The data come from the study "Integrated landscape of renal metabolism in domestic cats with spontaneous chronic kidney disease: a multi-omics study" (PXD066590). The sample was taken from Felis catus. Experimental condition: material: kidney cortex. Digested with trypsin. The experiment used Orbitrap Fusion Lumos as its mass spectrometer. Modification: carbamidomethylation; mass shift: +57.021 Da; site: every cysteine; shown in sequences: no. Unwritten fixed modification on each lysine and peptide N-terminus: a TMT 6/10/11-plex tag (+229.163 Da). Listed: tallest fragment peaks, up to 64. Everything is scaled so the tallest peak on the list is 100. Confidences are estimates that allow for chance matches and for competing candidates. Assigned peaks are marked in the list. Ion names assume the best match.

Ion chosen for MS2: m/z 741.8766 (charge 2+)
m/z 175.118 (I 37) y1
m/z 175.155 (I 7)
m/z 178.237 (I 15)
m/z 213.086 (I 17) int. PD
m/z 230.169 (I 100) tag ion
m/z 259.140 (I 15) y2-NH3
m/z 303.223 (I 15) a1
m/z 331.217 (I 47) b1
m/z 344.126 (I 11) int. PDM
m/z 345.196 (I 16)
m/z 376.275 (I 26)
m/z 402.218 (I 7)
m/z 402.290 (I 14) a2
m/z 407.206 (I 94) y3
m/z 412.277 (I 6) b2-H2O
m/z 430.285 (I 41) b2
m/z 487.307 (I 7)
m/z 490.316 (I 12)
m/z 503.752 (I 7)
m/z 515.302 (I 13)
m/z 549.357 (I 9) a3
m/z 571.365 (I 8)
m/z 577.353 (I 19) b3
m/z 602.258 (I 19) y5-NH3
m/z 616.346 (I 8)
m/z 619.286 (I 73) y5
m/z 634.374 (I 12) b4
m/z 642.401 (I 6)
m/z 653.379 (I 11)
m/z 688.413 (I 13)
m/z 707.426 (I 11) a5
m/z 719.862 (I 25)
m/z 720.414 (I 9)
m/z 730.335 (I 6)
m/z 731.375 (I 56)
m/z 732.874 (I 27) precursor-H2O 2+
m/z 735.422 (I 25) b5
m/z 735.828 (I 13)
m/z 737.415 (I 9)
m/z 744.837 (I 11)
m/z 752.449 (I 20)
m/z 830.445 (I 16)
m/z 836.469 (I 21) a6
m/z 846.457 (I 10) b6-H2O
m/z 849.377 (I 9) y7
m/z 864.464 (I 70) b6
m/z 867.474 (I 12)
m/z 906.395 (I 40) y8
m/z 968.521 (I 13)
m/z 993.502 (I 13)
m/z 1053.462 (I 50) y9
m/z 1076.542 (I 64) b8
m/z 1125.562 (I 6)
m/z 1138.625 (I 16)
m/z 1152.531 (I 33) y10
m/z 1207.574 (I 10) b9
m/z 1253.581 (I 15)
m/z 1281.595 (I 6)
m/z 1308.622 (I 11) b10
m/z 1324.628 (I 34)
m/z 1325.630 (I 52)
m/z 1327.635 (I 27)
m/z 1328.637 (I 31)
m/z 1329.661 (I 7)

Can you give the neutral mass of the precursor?
With 1.00728 as the proton mass, (m/z − 1.00728) × 2 = 1481.739 Da.

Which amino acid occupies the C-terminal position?
Residue: arginine (R).

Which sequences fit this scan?
TVFGTEPDMTR (confidence 0.99)